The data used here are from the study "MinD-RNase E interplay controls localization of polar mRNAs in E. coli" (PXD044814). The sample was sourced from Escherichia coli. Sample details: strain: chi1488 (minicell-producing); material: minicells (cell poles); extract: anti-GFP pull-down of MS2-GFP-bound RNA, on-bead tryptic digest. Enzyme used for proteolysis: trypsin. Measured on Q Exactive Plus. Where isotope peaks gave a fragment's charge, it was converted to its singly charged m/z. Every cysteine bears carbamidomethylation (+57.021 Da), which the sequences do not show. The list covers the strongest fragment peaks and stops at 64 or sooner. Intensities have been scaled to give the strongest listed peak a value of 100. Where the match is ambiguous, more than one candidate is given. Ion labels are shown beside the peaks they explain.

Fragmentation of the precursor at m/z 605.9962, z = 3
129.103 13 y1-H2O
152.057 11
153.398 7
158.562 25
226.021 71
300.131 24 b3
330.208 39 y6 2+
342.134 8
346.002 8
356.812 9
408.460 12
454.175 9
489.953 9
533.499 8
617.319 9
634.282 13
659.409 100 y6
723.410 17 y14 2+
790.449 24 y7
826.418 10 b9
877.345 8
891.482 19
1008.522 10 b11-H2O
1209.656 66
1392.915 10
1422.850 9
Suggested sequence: NGQAANKAAVTMPSSKLK (confidence 90%)
Mods: none
Elemental formula: C76H134N24O25S
Calculated mass: 1814.9673 Da
Mass error: -0.3 ppm
Matched intensity: 43%
Bonds covered: 5 of 17
Protein: Small ribosomal subunit protein uS8 (rpsH, P0A7W9)
Species: Escherichia coli
Order taken from the database: N1-Q3, A5-A9, V10-T11, P13-K18